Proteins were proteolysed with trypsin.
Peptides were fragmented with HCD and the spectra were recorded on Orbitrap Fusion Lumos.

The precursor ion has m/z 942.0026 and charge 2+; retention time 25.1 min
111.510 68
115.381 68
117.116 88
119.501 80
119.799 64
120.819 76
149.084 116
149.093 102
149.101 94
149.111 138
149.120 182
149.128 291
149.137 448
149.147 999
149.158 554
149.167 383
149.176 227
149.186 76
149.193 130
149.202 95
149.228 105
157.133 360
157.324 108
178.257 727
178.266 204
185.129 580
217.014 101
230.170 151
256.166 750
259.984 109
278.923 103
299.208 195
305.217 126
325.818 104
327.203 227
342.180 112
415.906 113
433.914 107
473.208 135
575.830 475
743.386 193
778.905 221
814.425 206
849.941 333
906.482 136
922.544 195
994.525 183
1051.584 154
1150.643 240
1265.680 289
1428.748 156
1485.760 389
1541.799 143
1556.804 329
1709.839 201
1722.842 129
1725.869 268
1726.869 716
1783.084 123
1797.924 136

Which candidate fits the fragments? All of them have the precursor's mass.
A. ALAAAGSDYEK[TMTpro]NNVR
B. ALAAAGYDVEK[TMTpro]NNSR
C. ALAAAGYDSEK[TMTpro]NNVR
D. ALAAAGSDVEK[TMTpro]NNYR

B

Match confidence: very high, 99%
Peak annotations: 157.133 -> a_2 | 185.129 -> b_2 | 256.166 -> b_3 | 299.208 -> a_4 | 305.217 -> intact tag | 327.203 -> b_4 | 473.208 -> y_4-NH3 | 575.830 -> y_7++ | 743.386 -> y_10++ | 778.905 -> y_11++ | 814.425 -> y_12++ | 849.941 -> y_13++ | 906.482 -> y_14++ | 922.544 -> y_5 | 1051.584 -> y_6 | 1150.643 -> y_7 | 1265.680 -> y_8 | 1428.748 -> y_9 | 1485.760 -> y_10 | 1556.804 -> y_11